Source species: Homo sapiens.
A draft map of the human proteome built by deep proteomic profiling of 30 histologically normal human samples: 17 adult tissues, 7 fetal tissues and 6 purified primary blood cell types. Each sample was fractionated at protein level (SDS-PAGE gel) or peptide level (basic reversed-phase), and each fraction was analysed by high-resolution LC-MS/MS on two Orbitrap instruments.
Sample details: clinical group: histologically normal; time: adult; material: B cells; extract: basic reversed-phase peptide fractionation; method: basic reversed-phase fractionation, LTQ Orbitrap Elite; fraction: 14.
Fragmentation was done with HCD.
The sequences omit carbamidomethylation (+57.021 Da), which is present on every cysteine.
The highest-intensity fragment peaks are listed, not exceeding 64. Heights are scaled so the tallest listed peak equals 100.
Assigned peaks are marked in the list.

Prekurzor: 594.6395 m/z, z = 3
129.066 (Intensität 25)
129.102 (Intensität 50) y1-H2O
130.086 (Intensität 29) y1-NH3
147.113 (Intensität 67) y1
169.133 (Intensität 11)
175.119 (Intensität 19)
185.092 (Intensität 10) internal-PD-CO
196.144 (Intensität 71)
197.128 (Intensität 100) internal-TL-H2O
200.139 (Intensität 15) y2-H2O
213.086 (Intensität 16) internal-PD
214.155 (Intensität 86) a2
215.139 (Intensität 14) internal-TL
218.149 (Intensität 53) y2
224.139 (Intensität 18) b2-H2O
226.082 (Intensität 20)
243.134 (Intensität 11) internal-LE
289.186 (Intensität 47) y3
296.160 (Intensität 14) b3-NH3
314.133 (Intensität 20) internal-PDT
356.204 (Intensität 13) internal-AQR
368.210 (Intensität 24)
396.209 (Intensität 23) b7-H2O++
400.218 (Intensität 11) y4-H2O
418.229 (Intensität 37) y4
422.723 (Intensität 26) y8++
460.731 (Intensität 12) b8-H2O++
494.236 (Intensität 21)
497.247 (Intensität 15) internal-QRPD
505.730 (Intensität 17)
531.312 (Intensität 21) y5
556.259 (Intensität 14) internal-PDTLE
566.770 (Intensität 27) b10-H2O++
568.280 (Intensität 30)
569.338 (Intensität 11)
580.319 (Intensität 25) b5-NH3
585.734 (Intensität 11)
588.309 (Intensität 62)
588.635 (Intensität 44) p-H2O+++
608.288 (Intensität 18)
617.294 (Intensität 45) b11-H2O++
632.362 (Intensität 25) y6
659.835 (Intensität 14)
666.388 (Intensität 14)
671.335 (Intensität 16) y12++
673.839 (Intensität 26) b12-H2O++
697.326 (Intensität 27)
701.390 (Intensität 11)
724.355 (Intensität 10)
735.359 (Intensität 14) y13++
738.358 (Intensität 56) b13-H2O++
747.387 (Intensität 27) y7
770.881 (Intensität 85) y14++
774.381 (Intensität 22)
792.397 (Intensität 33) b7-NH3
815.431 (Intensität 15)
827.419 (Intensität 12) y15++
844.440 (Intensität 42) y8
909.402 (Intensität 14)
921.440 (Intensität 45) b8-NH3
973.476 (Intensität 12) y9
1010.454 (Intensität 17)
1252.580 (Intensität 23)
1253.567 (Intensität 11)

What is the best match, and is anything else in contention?
QIAQRPDEPDTLEAAK [99%]

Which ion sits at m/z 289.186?
The ion y3 gives the peak at m/z 289.186; it corresponds to the last 3 residues (AAK), charge 1+.

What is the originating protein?
Nuclear pore complex protein Nup205 (NUP205, Q92621), residues 1430 to 1445.

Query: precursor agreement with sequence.
The expected m/z is 594.6391, making the error +0.6 ppm.

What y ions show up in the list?
y1, y2, y3, y4, y5, y6, y7, y8, y9, y12, y13, y14 and y15.